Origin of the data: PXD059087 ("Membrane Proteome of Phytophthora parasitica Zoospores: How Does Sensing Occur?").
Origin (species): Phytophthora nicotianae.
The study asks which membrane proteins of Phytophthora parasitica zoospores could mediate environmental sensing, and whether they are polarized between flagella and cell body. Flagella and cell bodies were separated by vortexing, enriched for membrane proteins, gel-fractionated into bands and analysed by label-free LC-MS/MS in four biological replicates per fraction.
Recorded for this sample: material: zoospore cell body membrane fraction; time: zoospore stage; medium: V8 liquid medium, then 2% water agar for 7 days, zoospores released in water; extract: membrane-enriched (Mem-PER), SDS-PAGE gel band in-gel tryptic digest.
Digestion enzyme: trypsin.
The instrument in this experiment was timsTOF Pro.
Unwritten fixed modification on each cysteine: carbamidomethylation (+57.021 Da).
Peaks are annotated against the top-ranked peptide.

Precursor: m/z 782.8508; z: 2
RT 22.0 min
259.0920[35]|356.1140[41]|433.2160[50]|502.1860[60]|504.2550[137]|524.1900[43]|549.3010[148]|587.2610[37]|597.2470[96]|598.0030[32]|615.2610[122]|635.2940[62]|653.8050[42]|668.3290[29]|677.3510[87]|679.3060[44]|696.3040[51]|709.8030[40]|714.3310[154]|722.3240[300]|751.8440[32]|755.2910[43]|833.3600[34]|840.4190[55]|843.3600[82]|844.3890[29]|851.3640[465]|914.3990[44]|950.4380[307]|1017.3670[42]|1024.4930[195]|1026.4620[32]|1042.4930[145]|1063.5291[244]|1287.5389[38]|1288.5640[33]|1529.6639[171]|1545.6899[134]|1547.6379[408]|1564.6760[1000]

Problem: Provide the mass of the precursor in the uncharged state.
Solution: It comes to 1563.687 Da, via (m/z − 1.00728) × 2.

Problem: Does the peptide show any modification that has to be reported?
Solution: Modifications to report: none.

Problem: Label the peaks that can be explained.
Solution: 433.22 -> y5+; 504.26 -> y6+ +A; 635.29 -> y7+ +M; 722.32 -> y8+ +S; 851.36 -> y9+ +E; 950.44 -> y10+ +V; 1063.53 -> y11+ +L; 653.81 -> y13++ +DQ; 259.09 -> b2+ +EE; 502.19 -> b4+ +DQ; 615.26 -> b5+ +L; 714.33 -> b6+ +V; 843.36 -> b7+ +E; 833.36 -> y9-H2O+; 709.80 -> y14-NH3++; 356.11 -> b3-H2O+; 597.25 -> b5-H2O+

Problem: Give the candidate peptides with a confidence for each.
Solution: EEDQLVESMAGSGGR (secure, 99%)

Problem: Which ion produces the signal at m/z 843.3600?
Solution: It is b7+ at m/z 843.3600: the first 7 residues (EEDQLVE), charge 1+.